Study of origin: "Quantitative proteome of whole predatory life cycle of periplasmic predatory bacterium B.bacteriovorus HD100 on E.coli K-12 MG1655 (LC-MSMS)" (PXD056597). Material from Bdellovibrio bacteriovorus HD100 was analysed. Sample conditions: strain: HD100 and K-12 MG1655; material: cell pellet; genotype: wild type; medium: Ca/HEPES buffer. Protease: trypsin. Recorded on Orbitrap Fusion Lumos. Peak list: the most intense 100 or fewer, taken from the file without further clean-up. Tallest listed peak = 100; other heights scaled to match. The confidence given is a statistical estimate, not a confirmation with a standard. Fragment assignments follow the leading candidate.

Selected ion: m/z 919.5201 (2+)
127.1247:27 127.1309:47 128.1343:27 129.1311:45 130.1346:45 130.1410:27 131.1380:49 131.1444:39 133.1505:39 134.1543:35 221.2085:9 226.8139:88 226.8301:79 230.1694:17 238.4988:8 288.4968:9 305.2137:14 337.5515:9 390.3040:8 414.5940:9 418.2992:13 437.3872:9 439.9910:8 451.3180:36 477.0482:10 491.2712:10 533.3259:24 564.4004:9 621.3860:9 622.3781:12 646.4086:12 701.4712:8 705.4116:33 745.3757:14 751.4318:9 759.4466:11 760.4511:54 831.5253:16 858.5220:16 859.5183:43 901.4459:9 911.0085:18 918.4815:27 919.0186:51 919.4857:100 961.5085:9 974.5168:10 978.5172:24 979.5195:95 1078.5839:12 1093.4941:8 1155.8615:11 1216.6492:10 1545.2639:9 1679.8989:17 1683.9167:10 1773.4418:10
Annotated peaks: y1 (451.3180), y3 (622.3781), y4 (751.4318), y6 (979.5195), y7 (1078.5839), b1 (418.2992), b2 (533.3259), b3 (646.4086), b4 (760.4511), b5 (859.5183), b8 (1216.6492), y6-H2O (961.5085), a1 (390.3040), a5 (831.5253), parent-NH3^2+ (911.0085), whole tag (305.2137), reporter ion (127.1247), reporter ion (127.1309), reporter ion (128.1343), reporter ion (129.1311), reporter ion (130.1346), reporter ion (130.1410), reporter ion (131.1380), reporter ion (131.1444), reporter ion (133.1505), reporter ion (134.1543)
Top candidate: (tmtpro)-LDLNVPMENGK(tmtpro)
Confidence in the match: 99%
Elemental formula: C68[13C]14H138N16[15N]4O24S
Precursor mass error: -0.4 ppm
Explained intensity: 54%
Cleavages seen: 8 of 10
Protein: Phosphoglycerate kinase (pgk, P62410)
Protein positions: 25-35
Taxon: Bdellovibrio bacteriovorus
Observed mass: 1837.026 Da
Order not fixed by the main ion series: P6-M7, N9-G10